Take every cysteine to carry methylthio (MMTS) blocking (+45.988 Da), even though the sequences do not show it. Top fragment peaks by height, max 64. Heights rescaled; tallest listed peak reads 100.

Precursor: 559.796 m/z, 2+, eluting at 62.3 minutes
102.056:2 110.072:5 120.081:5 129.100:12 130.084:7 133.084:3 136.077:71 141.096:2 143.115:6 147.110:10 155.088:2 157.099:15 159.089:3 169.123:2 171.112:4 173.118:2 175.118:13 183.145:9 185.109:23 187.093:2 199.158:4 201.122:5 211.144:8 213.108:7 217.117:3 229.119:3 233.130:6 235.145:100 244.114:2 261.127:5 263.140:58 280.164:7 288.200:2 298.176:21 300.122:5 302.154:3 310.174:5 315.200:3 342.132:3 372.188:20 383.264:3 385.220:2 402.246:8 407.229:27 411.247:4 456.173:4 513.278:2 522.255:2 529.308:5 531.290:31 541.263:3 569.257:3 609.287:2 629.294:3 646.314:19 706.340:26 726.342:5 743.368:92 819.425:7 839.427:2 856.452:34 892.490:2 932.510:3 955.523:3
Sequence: YVLPDENLR
Confidence: 99%
Molecular formula: C50H79N13O16
Calculated monoisotopic mass: 1117.5768 Da
Share of listed intensity explained: 64%
Bond coverage: 8 of 8
Annotated peaks:
102.056 imm. E
136.077 imm. Y
175.118 y1
211.144 internal-LP
235.145 a2
263.140 b2
288.200 y2
342.132 internal-PDE
372.188 y6++
385.220 y3-NH3
402.246 y3
456.173 internal-PDEN
513.278 y4-H2O
531.290 y4
569.257 internal-PDENL
629.294 y5-NH3
646.314 y5
726.342 y6-NH3
743.368 y6
839.427 y7-NH3
856.452 y7
955.523 y8

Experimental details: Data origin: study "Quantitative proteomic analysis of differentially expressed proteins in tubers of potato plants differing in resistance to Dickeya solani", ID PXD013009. The sample is from Solanum tuberosum. Sample conditions: material: tuber tissue. Proteolytic enzyme: trypsin. Source instrument: Q Exactive.